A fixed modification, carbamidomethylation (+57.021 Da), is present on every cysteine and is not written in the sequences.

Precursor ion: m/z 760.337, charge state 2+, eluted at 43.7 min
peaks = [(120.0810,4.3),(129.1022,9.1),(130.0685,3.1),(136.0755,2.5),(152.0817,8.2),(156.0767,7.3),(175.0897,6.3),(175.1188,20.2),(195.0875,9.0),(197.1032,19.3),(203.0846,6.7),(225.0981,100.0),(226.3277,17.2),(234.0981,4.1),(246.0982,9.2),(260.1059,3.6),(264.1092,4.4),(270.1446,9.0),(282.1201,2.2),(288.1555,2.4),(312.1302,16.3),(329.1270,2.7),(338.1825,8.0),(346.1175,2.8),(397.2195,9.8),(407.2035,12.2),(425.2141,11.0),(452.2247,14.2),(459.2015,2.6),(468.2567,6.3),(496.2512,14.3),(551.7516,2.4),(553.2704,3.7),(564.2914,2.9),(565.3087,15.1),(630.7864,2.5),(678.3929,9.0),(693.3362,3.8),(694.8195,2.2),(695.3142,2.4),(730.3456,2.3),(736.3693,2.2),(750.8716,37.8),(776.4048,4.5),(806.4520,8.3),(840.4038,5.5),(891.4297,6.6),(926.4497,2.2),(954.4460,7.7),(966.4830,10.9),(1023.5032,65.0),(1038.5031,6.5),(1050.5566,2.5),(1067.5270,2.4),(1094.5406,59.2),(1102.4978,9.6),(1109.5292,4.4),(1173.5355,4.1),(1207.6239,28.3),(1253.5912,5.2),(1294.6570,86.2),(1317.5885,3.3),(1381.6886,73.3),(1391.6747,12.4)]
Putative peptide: MAGSAFDFENM[+15.9949]KR
Confidence: good, 90%
Chemical formula: C64H98N18O21S2
Calculated monoisotopic mass: 1518.6595 Da
Share of listed intensity explained: 13%
Protein: Rab GDP dissociation inhibitor alpha (Gdi1, P50398)
Residues: 424-436
Order not shown by the fragments: F6-D7, N10-K12
Ions assigned: 120.08 is immonium F; 175.09 is a2; 175.12 is y1; 203.08 is b2; 260.11 is b3; 329.13 is b4-H2O; 551.75 is y8++; 564.29 is y4; 630.79 is y10++; 693.34 is y5; 694.82 is y12++; 776.40 is y6-CH4SO; 840.40 is y6; 891.43 is y7-CH4SO; 1038.50 is y8-CH4SO; 1102.50 is y8; 1109.53 is y9-CH4SO; 1173.54 is y9; 1253.59 is y11-CH4SO; 1317.59 is y11

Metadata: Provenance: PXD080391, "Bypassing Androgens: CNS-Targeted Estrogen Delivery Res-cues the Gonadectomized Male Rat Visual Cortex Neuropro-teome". Sample origin: Rattus norvegicus. Conditions of this sample: strain: Brown Norway; material: visual cortex; treatment: orchiectomy. Peptides were generated by digestion with trypsin. Mass spectrometer: Orbitrap Exploris 480.